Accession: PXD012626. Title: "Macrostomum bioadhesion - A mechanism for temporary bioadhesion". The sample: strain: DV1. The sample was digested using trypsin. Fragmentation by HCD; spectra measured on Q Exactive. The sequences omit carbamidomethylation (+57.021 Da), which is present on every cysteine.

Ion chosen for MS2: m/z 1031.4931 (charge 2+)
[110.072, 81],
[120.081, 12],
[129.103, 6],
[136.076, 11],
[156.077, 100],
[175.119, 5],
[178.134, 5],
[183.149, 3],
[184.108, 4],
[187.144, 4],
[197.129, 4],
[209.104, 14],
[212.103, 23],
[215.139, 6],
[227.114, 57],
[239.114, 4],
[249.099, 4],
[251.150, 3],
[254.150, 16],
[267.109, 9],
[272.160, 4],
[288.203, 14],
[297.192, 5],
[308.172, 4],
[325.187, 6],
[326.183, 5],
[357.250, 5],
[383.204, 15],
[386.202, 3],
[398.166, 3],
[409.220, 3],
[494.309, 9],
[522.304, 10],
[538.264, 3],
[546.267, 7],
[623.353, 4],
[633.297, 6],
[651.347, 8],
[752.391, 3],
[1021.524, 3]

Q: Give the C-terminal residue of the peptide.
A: H (histidine).

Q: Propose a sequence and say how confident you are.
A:
- LTGLHETSSIENFSYGVAH (prob. 99%)

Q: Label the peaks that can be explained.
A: 156.08 = y1, 227.11 = y2, 326.18 = y3, 383.20 = y4, 546.27 = y5, 633.30 = y6, 215.14 = b2, 272.16 = b3, 522.30 = b5, 651.35 = b6, 752.39 = b7, 209.10 = y2-H2O, 308.17 = y3-H2O, 197.13 = b2-H2O, 254.15 = b3-H2O, 1021.52 = b10-H2O, 187.14 = a2, 494.31 = a5, 623.35 = a6, 239.11 = int(HE-CO), 249.10 = int(HE-H2O), 251.15 = int(LH), 267.11 = int(HE), 409.22 = int(TGLH), 110.07 = Imm-H, 120.08 = Imm-F, 136.08 = Imm-Y

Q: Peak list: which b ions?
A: b2, b3, b5, b6 and b7.

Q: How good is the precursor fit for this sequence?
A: Calculated m/z 1031.4974 implies an error of -4.2 ppm.